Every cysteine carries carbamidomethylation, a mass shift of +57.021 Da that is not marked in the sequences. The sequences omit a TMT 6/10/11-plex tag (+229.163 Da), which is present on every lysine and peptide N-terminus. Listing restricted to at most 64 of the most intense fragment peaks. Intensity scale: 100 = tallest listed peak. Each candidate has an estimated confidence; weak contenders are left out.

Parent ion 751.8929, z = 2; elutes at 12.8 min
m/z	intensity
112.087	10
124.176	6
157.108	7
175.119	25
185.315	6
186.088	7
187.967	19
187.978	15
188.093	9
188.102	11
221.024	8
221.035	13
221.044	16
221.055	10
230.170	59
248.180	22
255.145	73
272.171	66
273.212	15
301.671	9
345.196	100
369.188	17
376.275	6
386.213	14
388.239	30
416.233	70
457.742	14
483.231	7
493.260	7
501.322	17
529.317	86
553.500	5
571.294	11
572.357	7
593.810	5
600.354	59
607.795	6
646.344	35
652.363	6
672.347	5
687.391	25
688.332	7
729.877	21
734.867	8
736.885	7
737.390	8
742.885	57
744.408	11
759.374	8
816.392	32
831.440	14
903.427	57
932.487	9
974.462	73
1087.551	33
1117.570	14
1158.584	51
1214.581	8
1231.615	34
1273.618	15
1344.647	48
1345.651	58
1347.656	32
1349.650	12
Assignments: [(175.119, "y1"), (272.171, "y2"), (386.213, "y3"), (571.294, "y5"), (672.347, "y6"), (759.374, "y7"), (816.392, "y8"), (903.427, "y9"), (974.462, "y10"), (1087.551, "y11"), (1158.584, "y12"), (345.196, "b1"), (416.233, "b2"), (529.317, "b3"), (600.354, "b4"), (687.391, "b5"), (744.408, "b6"), (831.440, "b7"), (932.487, "b8"), (1117.570, "b10"), (1231.615, "b11"), (157.108, "y1-H2O"), (255.145, "y2-NH3"), (369.188, "y3-NH3"), (483.231, "y4-NH3"), (1214.581, "b11-NH3"), (388.239, "a2"), (501.322, "a3"), (572.357, "a4"), (742.885, "precursor-H2O(2+)"), (186.088, "int AN"), (112.087, "R-NH3 immonium"), (230.170, "cleaved tag")]
Suggested sequence: DALASGSTANNPR
Probability: 99%
Precursor error: +1.6 ppm
Backbone bonds with an ion: 11 of 12
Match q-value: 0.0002
Neutral mass: 1501.771 Da

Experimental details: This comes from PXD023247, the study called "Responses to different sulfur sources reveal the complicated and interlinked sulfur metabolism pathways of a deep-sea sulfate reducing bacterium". Sample species: Oceanidesulfovibrio marinus. Peptides were generated by digestion with trypsin. Instrument = Q Exactive Plus; fragmentation = HCD.